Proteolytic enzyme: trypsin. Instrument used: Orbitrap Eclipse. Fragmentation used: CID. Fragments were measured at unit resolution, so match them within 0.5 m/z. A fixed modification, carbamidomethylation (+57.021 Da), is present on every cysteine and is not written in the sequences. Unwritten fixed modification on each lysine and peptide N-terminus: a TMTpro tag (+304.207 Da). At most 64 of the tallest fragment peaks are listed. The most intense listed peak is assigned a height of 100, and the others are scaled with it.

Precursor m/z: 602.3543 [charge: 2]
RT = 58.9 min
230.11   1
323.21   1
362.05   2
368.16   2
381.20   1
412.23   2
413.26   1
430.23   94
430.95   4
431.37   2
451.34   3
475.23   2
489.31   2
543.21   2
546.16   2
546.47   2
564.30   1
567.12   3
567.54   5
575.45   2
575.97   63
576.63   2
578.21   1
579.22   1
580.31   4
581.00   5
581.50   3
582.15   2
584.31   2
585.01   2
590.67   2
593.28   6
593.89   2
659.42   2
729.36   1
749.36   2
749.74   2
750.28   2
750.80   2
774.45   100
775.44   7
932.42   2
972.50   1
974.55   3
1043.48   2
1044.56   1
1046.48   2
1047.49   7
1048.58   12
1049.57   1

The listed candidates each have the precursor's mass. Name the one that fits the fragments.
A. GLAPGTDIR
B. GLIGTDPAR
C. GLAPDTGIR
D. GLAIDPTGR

Option D. For the b and y ions, the match counts are 4 for A, 4 for B, 4 for C and 8 for D.

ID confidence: very strong
Peak annotations: 430.23 (y4) | 546.47 (b3) | 774.45 (b5) | 593.28 (p-H2O++) | 775.44 (b5 isotope)